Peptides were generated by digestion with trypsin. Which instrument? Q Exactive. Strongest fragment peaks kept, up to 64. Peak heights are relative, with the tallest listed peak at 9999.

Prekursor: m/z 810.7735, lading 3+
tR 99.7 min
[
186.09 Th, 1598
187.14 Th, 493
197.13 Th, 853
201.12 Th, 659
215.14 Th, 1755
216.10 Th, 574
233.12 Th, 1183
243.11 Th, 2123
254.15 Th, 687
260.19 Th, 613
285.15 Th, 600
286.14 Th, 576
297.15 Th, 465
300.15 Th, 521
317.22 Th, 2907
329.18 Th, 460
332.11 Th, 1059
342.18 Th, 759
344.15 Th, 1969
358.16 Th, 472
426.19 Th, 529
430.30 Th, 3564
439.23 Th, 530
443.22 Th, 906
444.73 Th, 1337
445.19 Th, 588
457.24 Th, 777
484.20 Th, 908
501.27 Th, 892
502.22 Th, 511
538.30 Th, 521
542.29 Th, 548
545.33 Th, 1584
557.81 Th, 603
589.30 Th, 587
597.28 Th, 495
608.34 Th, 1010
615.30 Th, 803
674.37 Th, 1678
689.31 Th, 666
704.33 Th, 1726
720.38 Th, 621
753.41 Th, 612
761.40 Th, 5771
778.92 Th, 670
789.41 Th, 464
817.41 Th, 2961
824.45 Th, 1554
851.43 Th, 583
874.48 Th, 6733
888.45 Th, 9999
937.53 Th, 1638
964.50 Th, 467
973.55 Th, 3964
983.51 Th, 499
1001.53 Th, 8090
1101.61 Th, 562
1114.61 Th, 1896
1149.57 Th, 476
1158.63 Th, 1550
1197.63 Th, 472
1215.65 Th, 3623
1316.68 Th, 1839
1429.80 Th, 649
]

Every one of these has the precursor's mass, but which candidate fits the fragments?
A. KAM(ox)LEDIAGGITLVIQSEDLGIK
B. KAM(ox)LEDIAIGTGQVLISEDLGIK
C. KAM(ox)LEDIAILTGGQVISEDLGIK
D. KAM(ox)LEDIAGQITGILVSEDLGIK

Chosen: C (KAM(ox)LEDIAILTGGQVISEDLGIK).

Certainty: 0.99
Peak annotations:
  260.19 y2
  317.22 y3
  430.30 y4
  545.33 y5
  674.37 y6
  761.40 y7
  874.48 y8
  973.55 y9
  1101.61 y10
  1158.63 y11
  1429.80 y14
  589.30 b5
  704.33 b6
  817.41 b7
  888.45 b8
  444.73 b8^2
  1001.53 b9
  501.27 b9^2
  1114.61 b10
  557.81 b10^2
  1215.65 b11
  608.34 b11^2
  778.92 b15^2
  329.18 y6-NH3^2
  1197.63 y12-H2O
  344.15 b6-NH3^2
  753.41 b7-CH4SO
  824.45 b8-CH4SO
  937.53 b9-CH4SO
  720.38 b14-H2O^2
  789.41 a7
  186.09 int(GQ)
  187.14 int(LT-CO)
  197.13 int(LT-H2O)
  201.12 int(IS)
  215.14 int(LT)
  216.10 int(TGG)
  243.11 int(GGQ)
  285.15 int(GQV)
  286.14 int(DLG)
  300.15 int(DIA)
  332.11 int(SED)
  342.18 int(GGQV)
  358.16 int(LED)
  445.19 int(ISED)